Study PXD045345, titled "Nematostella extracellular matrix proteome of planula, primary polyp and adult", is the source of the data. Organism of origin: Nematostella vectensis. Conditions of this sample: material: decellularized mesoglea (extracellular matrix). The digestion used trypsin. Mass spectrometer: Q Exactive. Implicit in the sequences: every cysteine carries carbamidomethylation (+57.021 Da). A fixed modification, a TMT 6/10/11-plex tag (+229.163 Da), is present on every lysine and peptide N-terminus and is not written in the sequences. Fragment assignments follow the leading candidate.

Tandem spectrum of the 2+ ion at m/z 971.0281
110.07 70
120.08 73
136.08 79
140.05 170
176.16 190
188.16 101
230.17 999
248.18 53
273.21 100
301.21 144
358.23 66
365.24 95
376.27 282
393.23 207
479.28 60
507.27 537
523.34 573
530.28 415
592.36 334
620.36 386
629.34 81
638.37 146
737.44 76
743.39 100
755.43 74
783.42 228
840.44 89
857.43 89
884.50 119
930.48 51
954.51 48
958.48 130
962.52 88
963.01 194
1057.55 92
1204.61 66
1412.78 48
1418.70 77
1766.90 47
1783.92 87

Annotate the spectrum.
376.27 -> y1 +K; 523.34 -> y2 +F; 638.37 -> y3 +D; 737.44 -> y4 +V; 884.50 -> y5 +F; 301.21 -> b1 +A; 358.23 -> b2 +G; 530.28 -> b4 +GD; 629.34 -> b5 +V; 743.39 -> b6 +N; 857.43 -> b7 +N; 958.48 -> b8 +T; 1057.55 -> b9 +V; 1204.61 -> b10 +F; 1418.70 -> b12 +VD; 620.36 -> y3-H2O; 273.21 -> a1; 930.48 -> a8; 120.08 -> immonium F; 230.17 -> cleaved tag

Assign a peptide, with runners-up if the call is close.
1. AGGDVNNTVFVDFK	very high

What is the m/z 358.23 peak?
m/z 358.23: b2, the first 2 residues (AG), charge 1+.